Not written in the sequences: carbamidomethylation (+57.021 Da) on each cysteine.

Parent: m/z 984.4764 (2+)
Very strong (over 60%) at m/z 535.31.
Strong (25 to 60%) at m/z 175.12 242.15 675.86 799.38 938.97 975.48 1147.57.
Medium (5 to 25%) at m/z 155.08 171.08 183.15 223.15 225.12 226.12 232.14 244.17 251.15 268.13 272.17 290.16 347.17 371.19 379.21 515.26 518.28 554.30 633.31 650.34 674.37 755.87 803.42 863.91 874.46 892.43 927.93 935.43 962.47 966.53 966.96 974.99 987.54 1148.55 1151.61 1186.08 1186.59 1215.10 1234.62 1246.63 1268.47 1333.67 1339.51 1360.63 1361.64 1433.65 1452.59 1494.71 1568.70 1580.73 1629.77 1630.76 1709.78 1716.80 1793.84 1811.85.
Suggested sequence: LQESCSVCLAGLDGFRR
Match confidence: 99%
Monoisotopic mass: 1966.9353 Da
Intensity explained: 55%
Protein match: EMILIN-1 (EMILIN1, Q9Y6C2)
Organism: Homo sapiens
Order not fixed by the main ion series: S6-L12, G14-R16
Matched peaks: 175.12 [y1], 535.31 [y4], 650.34 [y5], 675.86 [y12 2+], 755.87 [y13 2+], 799.38 [y14 2+], 863.91 [y15 2+], 927.93 [y16 2+], 242.15 [b2], 371.19 [b3], 1433.65 [b13], 1793.84 [b16], 518.28 [y4-NH3], 633.31 [y5-NH3], 803.42 [y7-NH3], 874.46 [y8-NH3], 987.54 [y9-NH3], 1147.57 [y10-NH3], 1246.63 [y11-NH3], 1333.67 [y12-NH3], 1580.73 [y14-NH3], 1709.78 [y15-NH3], 225.12 [b2-NH3], 975.48 [prec-H2O 2+]

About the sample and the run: Biological source: Homo sapiens. Digestion was done with trypsin. Acquired on Orbitrap Fusion Lumos with HCD.